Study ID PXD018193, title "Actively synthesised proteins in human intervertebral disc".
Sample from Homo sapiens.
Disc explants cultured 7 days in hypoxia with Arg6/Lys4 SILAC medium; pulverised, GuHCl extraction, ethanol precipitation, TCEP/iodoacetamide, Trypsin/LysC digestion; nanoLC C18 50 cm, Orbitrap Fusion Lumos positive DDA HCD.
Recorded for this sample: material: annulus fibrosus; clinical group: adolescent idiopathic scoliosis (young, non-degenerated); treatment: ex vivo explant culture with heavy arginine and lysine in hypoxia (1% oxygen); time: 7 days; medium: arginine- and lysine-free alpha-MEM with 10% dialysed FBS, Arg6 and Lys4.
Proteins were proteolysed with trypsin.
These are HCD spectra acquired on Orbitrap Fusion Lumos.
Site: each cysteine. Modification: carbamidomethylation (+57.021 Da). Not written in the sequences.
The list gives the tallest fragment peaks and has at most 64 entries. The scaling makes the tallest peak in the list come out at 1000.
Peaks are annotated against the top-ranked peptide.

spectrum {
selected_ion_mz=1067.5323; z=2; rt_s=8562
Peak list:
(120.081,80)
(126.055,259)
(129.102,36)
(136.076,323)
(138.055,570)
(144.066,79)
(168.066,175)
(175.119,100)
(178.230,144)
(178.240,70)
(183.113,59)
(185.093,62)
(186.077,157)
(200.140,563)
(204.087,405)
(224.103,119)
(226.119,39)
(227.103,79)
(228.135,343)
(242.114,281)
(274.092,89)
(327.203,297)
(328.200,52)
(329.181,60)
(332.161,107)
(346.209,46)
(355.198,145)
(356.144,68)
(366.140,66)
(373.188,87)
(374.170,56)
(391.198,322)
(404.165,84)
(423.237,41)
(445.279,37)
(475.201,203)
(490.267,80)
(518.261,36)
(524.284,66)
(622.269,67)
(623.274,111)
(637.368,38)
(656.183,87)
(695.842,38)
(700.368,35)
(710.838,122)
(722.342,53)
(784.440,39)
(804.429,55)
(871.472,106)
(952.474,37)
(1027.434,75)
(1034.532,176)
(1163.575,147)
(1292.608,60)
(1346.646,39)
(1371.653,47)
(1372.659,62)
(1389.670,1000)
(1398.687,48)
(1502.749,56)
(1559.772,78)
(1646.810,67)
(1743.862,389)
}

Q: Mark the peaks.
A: 120.081: immonium F, 136.076: immonium Y, 175.119: y1, 185.093: int(PS), 200.140: a2, 224.103: int(PSG-H2O), 227.103: int(PE), 228.135: b2, 242.114: int(PSG), 355.198: int(PSGL), 356.144: int(PEE), 373.188: b3-H2O, 374.170: b3-NH3, 391.198: b3, 423.237: y3, 524.284: y4, 637.368: y5, 784.440: y6, 871.472: y7, 1034.532: y8, 1163.575: y9, 1292.608: y10, 1371.653: y11-H2O, 1372.659: y11-H2O 13C, 1389.670: y11, 1502.749: y12, 1559.772: y13, 1646.810: y14, 1743.862: y15

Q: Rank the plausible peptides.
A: NLYPSGLPEEYSFLTTFR
Match probability: 99%
Runners-up: nothing close

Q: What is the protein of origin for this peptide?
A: Collagen alpha-1(IX) chain (COL9A1, P20849), residues 101 to 118.